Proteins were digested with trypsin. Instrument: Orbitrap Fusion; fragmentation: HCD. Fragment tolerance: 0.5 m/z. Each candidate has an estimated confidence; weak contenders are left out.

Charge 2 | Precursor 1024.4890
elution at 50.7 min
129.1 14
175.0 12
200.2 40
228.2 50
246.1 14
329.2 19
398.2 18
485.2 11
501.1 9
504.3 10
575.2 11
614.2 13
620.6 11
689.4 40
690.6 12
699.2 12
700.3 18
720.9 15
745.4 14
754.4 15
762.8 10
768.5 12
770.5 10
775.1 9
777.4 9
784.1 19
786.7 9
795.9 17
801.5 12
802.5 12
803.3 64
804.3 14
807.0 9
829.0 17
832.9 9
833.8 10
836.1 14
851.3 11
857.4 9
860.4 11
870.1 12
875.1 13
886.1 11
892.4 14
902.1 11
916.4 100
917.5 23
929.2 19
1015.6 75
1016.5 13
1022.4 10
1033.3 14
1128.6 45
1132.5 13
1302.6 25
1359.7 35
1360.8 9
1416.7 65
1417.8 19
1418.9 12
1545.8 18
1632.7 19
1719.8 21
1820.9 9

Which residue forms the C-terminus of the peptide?
Arginine, written R.

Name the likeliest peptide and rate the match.
NITSSEGGC[Propionamide]LVLNNAEEAR
How sure: good

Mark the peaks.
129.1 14 n/a
175.0 12 y(1)
200.2 40 a(2)
228.2 50 b(2)
246.1 14 y(2)
329.2 19 b(3)
398.2 18 b(4)-H2O
485.2 11 b(5)-H2O
501.1 9 n/a
504.3 10 y(4)
575.2 11 y(5)
614.2 13 b(6)-H2O
620.6 11 n/a
689.4 40 y(6)
690.6 12 n/a
699.2 12 n/a
700.3 18 n/a
720.9 15 n/a
745.4 14 n/a
754.4 15 n/a
762.8 10 n/a
768.5 12 n/a
770.5 10 n/a
775.1 9 n/a
777.4 9 n/a
784.1 19 n/a
786.7 9 n/a
795.9 17 n/a
801.5 12 n/a
802.5 12 n/a
803.3 64 y(7)
804.3 14 y(7)+i
807.0 9 n/a
829.0 17 n/a
832.9 9 n/a
833.8 10 n/a
836.1 14 n/a
851.3 11 n/a
857.4 9 n/a
860.4 11 y(16)²⁺
870.1 12 n/a
875.1 13 n/a
886.1 11 n/a
892.4 14 a(9)
902.1 11 n/a
916.4 100 y(8)
917.5 23 y(8)+i
929.2 19 n/a
1015.6 75 n/a
1016.5 13 n/a
1022.4 10 n/a
1033.3 14 b(10)
1128.6 45 y(10)
1132.5 13 b(11)
1302.6 25 y(11)
1359.7 35 y(12)
1360.8 9 y(12)+i
1416.7 65 y(13)
1417.8 19 y(13)+i
1418.9 12 n/a
1545.8 18 y(14)
1632.7 19 y(15)
1719.8 21 y(16)
1820.9 9 y(17)

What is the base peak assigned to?
The ion y(8) accounts for m/z 916.4: the last 8 residues (LNNAEEAR), charge 1+.

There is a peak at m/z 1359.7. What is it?
m/z 1359.7 is labelled y(12), which refers to the last 12 residues (GCLVLNNAEEAR), charge 1+.

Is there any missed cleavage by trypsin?
None present.

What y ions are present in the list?
y1, y2, y4, y5, y6, y7, y8, y10, y11, y12, y13, y14, y15, y16 and y17.